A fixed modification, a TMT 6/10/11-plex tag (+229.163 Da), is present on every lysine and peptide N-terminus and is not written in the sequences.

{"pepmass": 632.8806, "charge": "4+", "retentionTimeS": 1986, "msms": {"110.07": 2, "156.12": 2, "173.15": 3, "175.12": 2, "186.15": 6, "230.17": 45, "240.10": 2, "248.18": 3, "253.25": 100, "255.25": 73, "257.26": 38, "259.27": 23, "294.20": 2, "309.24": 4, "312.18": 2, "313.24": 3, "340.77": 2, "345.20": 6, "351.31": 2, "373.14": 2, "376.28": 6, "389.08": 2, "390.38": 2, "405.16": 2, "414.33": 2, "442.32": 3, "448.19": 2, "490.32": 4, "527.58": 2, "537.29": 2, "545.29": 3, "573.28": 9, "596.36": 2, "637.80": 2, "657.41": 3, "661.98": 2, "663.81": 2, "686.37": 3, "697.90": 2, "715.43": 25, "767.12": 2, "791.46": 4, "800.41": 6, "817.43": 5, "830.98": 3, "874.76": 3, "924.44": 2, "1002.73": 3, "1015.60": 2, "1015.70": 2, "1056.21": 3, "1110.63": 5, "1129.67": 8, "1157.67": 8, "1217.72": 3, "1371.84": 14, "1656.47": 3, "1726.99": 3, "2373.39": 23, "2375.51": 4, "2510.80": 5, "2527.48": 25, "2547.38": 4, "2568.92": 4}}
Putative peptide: DNNLNKPTTKPQNK
Confidence: almost certain, 99%
Alternative assignments: nothing close
Mods: only the fixed ones | Calculated monoisotopic mass: 2527.4894 Da | Bond coverage: 8 of 13 | Measured neutral mass: 2527.493 Da | Residues the ladder does not order: P7-K10, P11-Q12
Fragment ions: cleaved tag 230.17; b1 345.20; y1 376.28; y2 490.32; a3 545.29; b3 573.28; b4 686.37; y4 715.43; b5 800.41; a6 1129.67; b6 1157.67; y8 1371.84

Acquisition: Sample organism: Lathyrus oleraceus subsp. oleraceus. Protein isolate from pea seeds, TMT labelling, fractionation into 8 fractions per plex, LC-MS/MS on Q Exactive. Sample conditions: material: seed protein isolate. The protease used was trypsin. The peptides were measured on Q Exactive.